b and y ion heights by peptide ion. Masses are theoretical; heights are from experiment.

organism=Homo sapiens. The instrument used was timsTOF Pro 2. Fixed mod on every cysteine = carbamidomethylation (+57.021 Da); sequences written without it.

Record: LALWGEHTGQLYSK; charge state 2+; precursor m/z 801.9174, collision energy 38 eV
  298.213/1316 <b3>
  670.356/5659 <b6>
  695.372/5132 <y6>
  796.420/3157 <y7>
  807.415/6313 <b7>
  908.462/10000 <b8>
  933.479/3420 <y8>
  1093.542/3552 <b10>
  1119.543/3552 <y10>
  1305.622/5132 <y11>

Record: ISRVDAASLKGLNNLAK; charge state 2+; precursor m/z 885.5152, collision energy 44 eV
  559.320/7061 <y5>
  571.320/8237 <b5>
  642.357/3059 <b6>
  713.394/6587 <b7>
  729.425/6353 <y7>
  800.426/4236 <b8>
  857.520/6470 <y8>
  913.510/1294 <b9>
  1041.605/10000 <b10>
  1098.627/3530 <b11>
  1211.711/4707 <b12>
  1325.754/8706 <b13>

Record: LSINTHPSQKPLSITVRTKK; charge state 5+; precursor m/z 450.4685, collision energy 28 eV
  366.740/3677 <y6²⁺>
  376.255/4265 <y3>
  523.340/2942 <y9²⁺>
  532.357/4119 <y4>
  571.866/5513 <y10²⁺>
  631.425/4485 <y5>
  635.914/7793 <y11²⁺>
  732.473/10000 <y6>
  743.459/883 <y13²⁺>
  791.986/5737 <y14²⁺>
  845.557/4338 <y7>
  860.515/4780 <y15²⁺>
  932.589/3677 <y8>
  1045.673/4707 <y9>
  1142.726/3750 <y10>
  1270.821/1544 <y11>

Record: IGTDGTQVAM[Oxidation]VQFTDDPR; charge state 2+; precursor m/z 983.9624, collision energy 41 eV
  272.172/4934 <y2>
  387.187/8667 <b4>
  387.199/10000 <y3>
  502.226/3467 <y4>
  603.273/5864 <y5>
  673.315/3601 <b7>
  750.342/7598 <y6>
  772.384/3201 <b8>
  843.421/4268 <b9>
  878.400/5864 <y7>
  977.469/4268 <y8>
  990.456/4934 <b10>
  1089.525/3066 <b11>
  1124.504/5601 <y9>
  1195.541/2666 <y10>
  1294.610/4800 <y11>
  1364.651/8135 <b13>
  1580.726/3333 <b15>
  1580.737/3999 <y14>
  1695.764/2666 <y15>

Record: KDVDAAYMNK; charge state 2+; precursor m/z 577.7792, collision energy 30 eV
  244.129/4133 <b2>
  261.156/6133 <y2>
  343.198/5801 <b3>
  392.196/6265 <y3>
  458.225/6802 <b4>
  529.262/4934 <b5>
  555.260/3867 <y4>
  600.299/8267 <b6>
  626.297/6265 <y5>
  697.334/2866 <y6>
  763.362/6465 <b7>
  812.361/800 <y7>
  894.403/4333 <b8>
  911.429/2400 <y8>
  1008.445/3601 <b9>
  1026.456/10000 <y9>

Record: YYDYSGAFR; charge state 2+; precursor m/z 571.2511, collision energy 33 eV
  442.161/3831 <b3>
  450.246/2979 <y4>
  537.278/10000 <y5>
  605.224/2766 <b4>
  700.341/4255 <y6>
  815.368/8794 <y7>
  978.432/3120 <y8>

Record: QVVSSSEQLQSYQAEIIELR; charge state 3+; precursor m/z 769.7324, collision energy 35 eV
  414.235/4829 <b4>
  417.246/5986 <y3>
  530.330/4897 <y4>
  588.299/2517 <b6>
  611.327/10000 <y10²⁺>
  643.414/7007 <y5>
  675.357/6055 <y11²⁺>
  717.341/5376 <b7>
  731.899/4558 <y12²⁺>
  772.456/681 <y6>
  843.493/6260 <y7>
  845.400/4014 <b8>
  947.481/2925 <y16²⁺>
  958.484/1361 <b9>
  971.552/5376 <y8>
  1086.543/3198 <b10>
  1134.615/3333 <y9>
  1173.575/4626 <b11>
  1221.647/4558 <y10>
  1336.638/4421 <b12>
  1349.706/4353 <y11>
  1590.849/4558 <y13>

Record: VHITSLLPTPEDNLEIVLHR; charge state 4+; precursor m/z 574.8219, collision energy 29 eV
  312.178/4636 <y2>
  350.219/4966 <b3>
  383.732/5298 <y6²⁺>
  425.262/3975 <y3>
  451.266/2252 <b4>
  524.330/2981 <y4>
  538.298/3774 <b5>
  637.414/5298 <y5>
  651.382/10000 <b6>
  667.857/3906 <y11²⁺>
  718.381/2981 <y12²⁺>
  764.466/3643 <b7>
  766.457/2915 <y6>
  879.541/662 <y7>
  993.584/1722 <y8>
  1108.611/1854 <y9>
  1334.706/3445 <y11>